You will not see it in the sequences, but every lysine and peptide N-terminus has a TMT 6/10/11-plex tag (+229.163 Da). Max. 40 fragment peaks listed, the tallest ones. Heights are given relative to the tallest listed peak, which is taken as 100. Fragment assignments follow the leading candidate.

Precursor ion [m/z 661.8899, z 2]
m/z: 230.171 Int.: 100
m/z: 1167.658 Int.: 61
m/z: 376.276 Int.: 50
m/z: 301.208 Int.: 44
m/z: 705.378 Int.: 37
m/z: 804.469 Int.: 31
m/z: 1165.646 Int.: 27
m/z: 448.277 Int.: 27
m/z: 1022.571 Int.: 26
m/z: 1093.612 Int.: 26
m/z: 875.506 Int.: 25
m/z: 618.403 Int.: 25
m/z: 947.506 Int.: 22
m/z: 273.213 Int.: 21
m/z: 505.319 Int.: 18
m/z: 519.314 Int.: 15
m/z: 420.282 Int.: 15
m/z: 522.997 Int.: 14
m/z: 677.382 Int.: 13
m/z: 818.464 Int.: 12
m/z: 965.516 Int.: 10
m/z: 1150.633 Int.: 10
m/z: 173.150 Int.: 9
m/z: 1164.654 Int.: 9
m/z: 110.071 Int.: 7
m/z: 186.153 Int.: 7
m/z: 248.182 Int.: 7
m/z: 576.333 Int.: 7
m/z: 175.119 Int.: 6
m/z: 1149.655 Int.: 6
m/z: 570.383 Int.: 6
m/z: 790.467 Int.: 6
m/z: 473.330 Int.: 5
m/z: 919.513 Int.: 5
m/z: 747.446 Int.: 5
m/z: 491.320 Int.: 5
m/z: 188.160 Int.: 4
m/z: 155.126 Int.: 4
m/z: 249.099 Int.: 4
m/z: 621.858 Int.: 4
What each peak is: 376.276 y(1) +K, 505.319 y(2) +E, 618.403 y(3) +L, 747.446 y(4) +E, 804.469 y(5) +G, 875.506 y(6) +A, 1022.571 y(7) +F, 301.208 b(1) +A, 448.277 b(2) +F, 519.314 b(3) +A, 576.333 b(4) +G, 705.378 b(5) +E, 818.464 b(6) +L, 947.506 b(7) +E, 273.213 a(1), 420.282 a(2), 491.320 a(3), 677.382 a(5), 790.467 a(6), 919.513 a(7), 230.171 whole tag
Possible identities:
1. AFAGELEK: near certain
Mods: only the fixed ones; Molecular formula: C55[13C]8H101N11[15N]2O17; Calculated mass: 1321.7647 Da; Precursor mass error: +0.4 ppm; Source protein: SMCR8-C9orf72 complex subunit (SMCR8, A0A8C0R9I0); Position in protein: 190-197; Taxon: Canis lupus; Residues whose order the peaks leave open: none

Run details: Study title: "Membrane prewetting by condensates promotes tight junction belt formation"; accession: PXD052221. In terms of species, the sample is from Canis lupus familiaris. Experimental condition: strain: MDCK-II. Proteins were subjected to digestion with trypsin. The instrument in this experiment was Orbitrap Fusion Lumos.